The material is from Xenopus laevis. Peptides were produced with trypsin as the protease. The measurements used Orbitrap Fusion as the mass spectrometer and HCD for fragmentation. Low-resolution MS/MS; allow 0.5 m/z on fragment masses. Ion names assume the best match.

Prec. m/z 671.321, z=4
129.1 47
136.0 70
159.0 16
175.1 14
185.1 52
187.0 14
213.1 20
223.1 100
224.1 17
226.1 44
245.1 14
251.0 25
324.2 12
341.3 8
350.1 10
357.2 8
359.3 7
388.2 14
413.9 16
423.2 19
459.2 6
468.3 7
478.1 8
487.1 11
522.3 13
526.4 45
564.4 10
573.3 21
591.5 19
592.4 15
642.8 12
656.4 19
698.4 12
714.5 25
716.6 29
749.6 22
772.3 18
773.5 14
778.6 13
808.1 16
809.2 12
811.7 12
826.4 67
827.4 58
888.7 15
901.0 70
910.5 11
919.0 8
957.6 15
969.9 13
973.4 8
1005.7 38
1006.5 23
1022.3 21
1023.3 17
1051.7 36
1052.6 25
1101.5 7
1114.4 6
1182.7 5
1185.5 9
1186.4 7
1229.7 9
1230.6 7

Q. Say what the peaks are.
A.
175.1 → y1
359.3 → y3
826.4 → y7
413.9 → y7(2+)
478.1 → y8(2+)
1051.7 → y9
526.4 → y9(2+)
1182.7 → y10
656.4 → y11(2+)
749.6 → y13(2+)
888.7 → y15(2+)
969.9 → y16(2+)
1005.7 → y17(2+)
716.6 → y18(3+)
778.6 → y19(3+)
811.7 → y20(3+)
251.0 → b2
350.1 → b3
1022.3 → b8
1185.5 → b9
341.3 → y3-18
223.1 → a2
136.0 → immonium Y
159.0 → immonium W
1023.3 → b8 M+1
1052.6 → y9 M+1
1186.4 → b9 M+1

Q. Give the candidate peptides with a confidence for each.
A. SYVWHAYDYADEMPKPEQLAIR (high)